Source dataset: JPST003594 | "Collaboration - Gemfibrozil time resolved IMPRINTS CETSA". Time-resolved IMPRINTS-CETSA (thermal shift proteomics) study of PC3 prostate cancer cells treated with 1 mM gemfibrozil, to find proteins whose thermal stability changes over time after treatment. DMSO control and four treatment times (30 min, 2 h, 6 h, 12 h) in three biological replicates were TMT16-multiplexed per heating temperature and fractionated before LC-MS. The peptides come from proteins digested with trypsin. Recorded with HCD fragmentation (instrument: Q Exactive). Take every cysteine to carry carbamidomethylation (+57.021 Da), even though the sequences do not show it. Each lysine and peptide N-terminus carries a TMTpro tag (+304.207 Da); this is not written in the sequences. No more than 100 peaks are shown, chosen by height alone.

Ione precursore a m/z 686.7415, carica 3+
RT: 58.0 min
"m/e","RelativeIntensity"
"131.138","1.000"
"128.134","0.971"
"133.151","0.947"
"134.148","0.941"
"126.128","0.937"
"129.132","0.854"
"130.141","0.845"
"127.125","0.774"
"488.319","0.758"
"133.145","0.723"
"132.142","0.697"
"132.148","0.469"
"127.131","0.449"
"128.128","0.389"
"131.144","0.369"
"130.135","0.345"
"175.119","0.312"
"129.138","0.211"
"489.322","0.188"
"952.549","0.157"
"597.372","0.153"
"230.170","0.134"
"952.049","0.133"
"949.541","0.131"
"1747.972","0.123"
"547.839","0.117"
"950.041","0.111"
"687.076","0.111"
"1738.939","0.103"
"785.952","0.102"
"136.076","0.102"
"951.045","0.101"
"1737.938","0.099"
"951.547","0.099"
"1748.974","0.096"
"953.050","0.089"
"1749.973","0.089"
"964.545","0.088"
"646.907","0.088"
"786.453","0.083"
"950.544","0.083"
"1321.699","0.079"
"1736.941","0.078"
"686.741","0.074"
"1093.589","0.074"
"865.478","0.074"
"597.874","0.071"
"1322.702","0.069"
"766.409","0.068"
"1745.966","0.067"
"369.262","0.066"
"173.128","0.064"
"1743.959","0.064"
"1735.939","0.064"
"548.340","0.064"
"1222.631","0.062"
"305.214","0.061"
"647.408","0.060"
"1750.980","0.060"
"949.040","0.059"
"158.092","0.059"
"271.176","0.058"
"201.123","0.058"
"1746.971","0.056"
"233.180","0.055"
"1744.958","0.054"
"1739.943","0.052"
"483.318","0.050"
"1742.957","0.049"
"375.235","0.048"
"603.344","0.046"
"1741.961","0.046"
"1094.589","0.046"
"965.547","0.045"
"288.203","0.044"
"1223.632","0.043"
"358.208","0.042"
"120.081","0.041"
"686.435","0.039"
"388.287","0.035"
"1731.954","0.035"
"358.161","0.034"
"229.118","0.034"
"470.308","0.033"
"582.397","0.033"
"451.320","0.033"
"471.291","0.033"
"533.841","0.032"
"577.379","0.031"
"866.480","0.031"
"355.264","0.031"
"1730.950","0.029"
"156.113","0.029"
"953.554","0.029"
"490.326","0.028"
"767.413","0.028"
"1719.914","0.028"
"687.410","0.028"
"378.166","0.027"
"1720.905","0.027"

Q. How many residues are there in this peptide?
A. Peptide length = 12 residues.

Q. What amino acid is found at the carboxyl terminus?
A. Arginine [R].

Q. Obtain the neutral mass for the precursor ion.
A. 2057.203 Da, calculated as (m/z − 1.00728) × 3.

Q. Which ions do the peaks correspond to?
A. y1 +R (175.119) | y2 +I (288.203) | y3 +S (375.235) | y4 +L (488.319) | y5 +D (603.344) | y6 +Y (766.409) | y7 +V (865.478) | y8 +V (964.545) | y9 +E (1093.589) | y10 +E (1222.631) | y11 +V (1321.699) | b1^2 +K (369.262) | b3^2 +VE (483.318) | b4^2 +E (547.839) | b5^2 +V (597.372) | b6^2 +V (646.907) | b8^2 +YD (785.952) | y1-17 (158.092) | y2-17 (271.176) | y3-17 (358.208) | y4-18 (470.308) | y4-17 (471.291) | precursor^3 (686.741) | int(LS-28) (173.128) | int(LS) (201.123) | int(VE) (229.118) | int(VEE) (358.161) | int(VYD) (378.166) | imm. Y (136.076) | cleaved tag (305.214) | tag reporter (126.128) | tag reporter (127.125) | tag reporter (127.131) | tag reporter (128.128) | tag reporter (128.134) | tag reporter (129.132) | tag reporter (129.138) | tag reporter (130.135) | tag reporter (130.141) | tag reporter (131.138) | tag reporter (131.144) | tag reporter (132.142) | tag reporter (132.148) | tag reporter (133.145) | tag reporter (133.151) | tag reporter (134.148) | y4+i (489.322) | y4+2i (490.326) | b4^2+i (548.340) | b5^2+i (597.874) | b6^2+i (647.408) | precursor^3+i (687.076) | precursor^3+2i (687.410) | y6+i (767.413) | b8^2+i (786.453) | y7+i (866.480) | y8+i (965.547) | y9+i (1094.589) | y10+i (1223.632) | y11+i (1322.702)

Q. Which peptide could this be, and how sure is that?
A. KVEEVVYDLSIR
ID confidence: secure, 99%
Other candidates: none

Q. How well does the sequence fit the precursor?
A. Theory gives m/z 686.7412; the error is then +0.4 ppm.

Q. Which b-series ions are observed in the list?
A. b1, b3, b4, b5, b6 and b8.